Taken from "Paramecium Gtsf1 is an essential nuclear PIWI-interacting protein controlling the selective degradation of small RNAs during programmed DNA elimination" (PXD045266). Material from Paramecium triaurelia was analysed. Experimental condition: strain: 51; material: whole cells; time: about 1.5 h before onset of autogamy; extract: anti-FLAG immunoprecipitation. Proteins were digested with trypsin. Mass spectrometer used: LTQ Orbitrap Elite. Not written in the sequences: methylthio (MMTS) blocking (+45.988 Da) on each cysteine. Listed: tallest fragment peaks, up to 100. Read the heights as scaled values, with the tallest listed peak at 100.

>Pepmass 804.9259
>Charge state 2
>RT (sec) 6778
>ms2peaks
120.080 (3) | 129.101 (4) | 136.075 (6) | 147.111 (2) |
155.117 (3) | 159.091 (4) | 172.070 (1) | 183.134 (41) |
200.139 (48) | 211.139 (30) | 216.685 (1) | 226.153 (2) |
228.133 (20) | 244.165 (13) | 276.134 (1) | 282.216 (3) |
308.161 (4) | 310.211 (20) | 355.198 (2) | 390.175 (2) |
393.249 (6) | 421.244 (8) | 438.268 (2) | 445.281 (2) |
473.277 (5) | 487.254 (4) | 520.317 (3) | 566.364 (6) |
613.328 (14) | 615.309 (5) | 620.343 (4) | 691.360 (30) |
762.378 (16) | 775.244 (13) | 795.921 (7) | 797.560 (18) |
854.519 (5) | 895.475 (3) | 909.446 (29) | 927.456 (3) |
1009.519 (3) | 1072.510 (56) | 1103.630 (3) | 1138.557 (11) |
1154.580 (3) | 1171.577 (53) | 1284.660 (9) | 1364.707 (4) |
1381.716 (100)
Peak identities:
120.080: Imm-F
129.101: y1-H2O
136.075: Imm-Y
147.111: y1
200.139: a2
226.153: y2-H2O
228.133: b2
244.165: y2
276.134: FQ internal
308.161: b3-NH3
310.211: VPI internal
355.198: y3-H2O
390.175: FQN internal
421.244: b4-NH3
438.268: b4
473.277: PIVY internal
487.254: y4
520.317: b5-NH3
615.309: y5
620.343: PIVYF internal
691.360: y11++
762.378: y6
795.921: p-H2O++
909.446: y7
1072.510: y8
1171.577: y9
1284.660: y10
1381.716: y11
Possible identities:
- QVPIVYFFQNEPK (near certain)
Error: +1.5 ppm
Bond coverage: 10 of 12
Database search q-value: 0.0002